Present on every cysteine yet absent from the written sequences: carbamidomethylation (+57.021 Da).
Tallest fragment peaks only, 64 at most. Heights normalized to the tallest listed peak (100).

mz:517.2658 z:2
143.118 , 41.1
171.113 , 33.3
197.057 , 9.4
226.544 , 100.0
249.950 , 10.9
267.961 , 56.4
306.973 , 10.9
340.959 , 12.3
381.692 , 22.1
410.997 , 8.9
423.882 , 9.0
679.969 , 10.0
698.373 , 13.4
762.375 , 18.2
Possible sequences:
- AVTPEM[Oxidation]IEK (prob. 90%)
Modifications: oxidation on M6
Calculated mass: 1032.5161 Da
Mass error: +0.9 ppm
Backbone bonds with an ion: 2 of 8
Protein: L-aspartate aminotransferase apoenzyme (SAMN02745226_00814, A0A1M7SE38)
Protein's organism: Fervidobacterium gondwanense
Neutral mass: 1032.517 Da
Fragment assignments:
ion	m/z
a2	143.118
b2	171.113
y6(2+)	381.692
y6-CH4SO	698.373
y6	762.375

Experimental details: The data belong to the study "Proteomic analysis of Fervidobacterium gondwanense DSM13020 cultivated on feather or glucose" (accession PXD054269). Organism of origin: Fervidobacterium gondwanense DSM 13020. Conditions of this sample: strain: DSM 13020; genome: CP126501. Digestion: trypsin. Source instrument: Orbitrap Exploris 480.